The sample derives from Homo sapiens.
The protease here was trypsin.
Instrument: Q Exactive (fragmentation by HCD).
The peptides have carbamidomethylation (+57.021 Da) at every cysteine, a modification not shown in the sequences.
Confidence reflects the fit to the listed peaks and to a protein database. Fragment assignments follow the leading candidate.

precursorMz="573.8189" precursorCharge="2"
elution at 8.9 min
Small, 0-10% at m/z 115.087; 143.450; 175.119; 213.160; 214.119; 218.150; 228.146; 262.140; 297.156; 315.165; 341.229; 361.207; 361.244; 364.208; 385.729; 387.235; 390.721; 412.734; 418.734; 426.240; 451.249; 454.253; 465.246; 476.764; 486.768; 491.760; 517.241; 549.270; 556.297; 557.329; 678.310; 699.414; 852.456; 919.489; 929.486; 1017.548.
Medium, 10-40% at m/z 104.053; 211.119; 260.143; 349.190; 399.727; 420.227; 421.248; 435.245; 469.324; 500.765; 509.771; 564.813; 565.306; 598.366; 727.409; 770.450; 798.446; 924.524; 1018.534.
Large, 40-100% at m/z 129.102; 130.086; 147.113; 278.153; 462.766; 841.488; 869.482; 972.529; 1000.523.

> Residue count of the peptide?
10 residues in total.

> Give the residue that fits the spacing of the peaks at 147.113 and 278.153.
With a residue mass of 131.040, methionine (M) matches the gap of 131.040.

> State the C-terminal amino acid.
K = lysine.

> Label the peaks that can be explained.
y1 +K 147.113
y2 +M 278.153
y3 +A 349.190
y4 +A 420.227
y5 +E 549.270
y6 +E 678.310
y8 +LK 919.489
b2 +AR 228.146
b3 +L 341.229
b4 +K 469.324
b5 +E 598.366
b6 +E 727.409
b6(2+) 364.208
b7 +A 798.446
b7(2+) 399.727
b8 +A 869.482
b8(2+) 435.245
b9 +M 1000.523
b9(2+) 500.765
y1-H2O 129.102
y1-NH3 130.086
y2-H2O 260.143
b2-NH3 211.119
b7-H2O(2+) 390.721
b8-NH3 852.456
b8-H2O(2+) 426.240
b9-H2O(2+) 491.760
a6 699.414
a7 770.450
a8 841.488
a9 972.529
p-H2O(2+) 564.813
p-NH3(2+) 565.306
immonium M 104.053

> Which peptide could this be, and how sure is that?
ARLKEEAAMK, probability 0.99